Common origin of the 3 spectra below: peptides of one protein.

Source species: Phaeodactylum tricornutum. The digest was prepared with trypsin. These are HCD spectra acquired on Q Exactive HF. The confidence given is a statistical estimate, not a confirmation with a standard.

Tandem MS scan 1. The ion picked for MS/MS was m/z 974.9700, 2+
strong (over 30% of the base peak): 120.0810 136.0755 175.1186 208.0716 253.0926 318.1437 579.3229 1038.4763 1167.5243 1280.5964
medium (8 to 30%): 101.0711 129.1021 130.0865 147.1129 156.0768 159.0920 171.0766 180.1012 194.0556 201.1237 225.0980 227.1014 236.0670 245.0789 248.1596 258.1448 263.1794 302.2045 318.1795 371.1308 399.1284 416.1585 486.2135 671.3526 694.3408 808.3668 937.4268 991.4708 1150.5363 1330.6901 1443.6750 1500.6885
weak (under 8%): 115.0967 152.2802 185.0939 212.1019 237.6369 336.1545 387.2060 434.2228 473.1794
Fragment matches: imm. F = 120.0810; imm. Y = 136.0755; b2-H2O = 171.0766; y1 = 175.1186; b3-H2O = 318.1437; internal-FLG = 318.1795; b3 = 336.1545; y5 = 579.3229; y6 = 694.3408; y9 = 937.4268; y10 = 1038.4763; y11 = 1167.5243; y12 = 1280.5964; y13 = 1443.6750; y14 = 1500.6885
Possible sequences: {"STFLGYLETGGEDGLYAR": "firm"}

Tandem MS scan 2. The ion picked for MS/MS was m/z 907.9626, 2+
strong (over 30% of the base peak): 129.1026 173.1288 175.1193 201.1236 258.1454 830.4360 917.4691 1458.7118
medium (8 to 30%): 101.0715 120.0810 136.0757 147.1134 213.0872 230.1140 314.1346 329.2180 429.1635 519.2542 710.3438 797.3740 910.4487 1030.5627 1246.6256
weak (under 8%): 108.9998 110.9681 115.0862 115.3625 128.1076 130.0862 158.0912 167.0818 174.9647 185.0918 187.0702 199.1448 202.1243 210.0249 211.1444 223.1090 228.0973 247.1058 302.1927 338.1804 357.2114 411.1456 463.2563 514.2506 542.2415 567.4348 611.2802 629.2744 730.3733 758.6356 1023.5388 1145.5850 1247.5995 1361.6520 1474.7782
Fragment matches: y1-NH3 = 158.0912; internal-SP-H2O = 167.0818; a2 = 173.1288; y1 = 175.1193; internal-SP = 185.0918; internal-AD = 187.0702; b2 = 201.1236; internal-PD = 213.0872; internal-SAA = 230.1140; b3 = 258.1454; internal-PDT = 314.1346; a4 = 329.2180; b4 = 357.2114; internal-PDTD = 429.1635; y5 = 519.2542; internal-PDTDLS = 629.2744; y8 = 830.4360; y9 = 917.4691; y10 = 1030.5627; y11 = 1145.5850; y12 = 1246.6256; y13 = 1361.6520; y14 = 1458.7118
Possible sequences: {"SLGVPDTDLSPTISAADR": "firm"}

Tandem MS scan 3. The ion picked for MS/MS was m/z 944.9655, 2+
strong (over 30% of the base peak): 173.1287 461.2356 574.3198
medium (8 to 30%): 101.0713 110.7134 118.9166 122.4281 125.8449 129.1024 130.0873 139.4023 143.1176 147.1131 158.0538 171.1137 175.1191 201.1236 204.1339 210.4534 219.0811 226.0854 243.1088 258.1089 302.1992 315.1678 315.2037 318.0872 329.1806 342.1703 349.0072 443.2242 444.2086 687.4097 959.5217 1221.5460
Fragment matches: imm. Q = 101.0713; y1-H2O = 129.1024; y1-NH3 = 130.0873; y1 = 147.1131; a2 = 173.1287; b2 = 201.1236; y2 = 204.1339; internal-QN = 243.1088; internal-QE = 258.1089; y3-H2O = 315.1678; b3 = 329.1806; b4 = 443.2242; y4-NH3 = 444.2086; y4 = 461.2356; y5 = 574.3198; y6 = 687.4097; y9 = 959.5217
Possible sequences: {"TVQNADSDVSNALIQEGK": "firm"}

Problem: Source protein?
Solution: FAD-binding domain-containing protein (PTTT1_LOCUS28407, A0A8J9SBA2).

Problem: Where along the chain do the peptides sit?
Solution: TVQNADSDVSNALIQEGK (34-51), SLGVPDTDLSPTISAADR (249-266), STFLGYLETGGEDGLYAR (364-381).

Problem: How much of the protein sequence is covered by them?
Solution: Out of 408 residues, 54; that is 13%.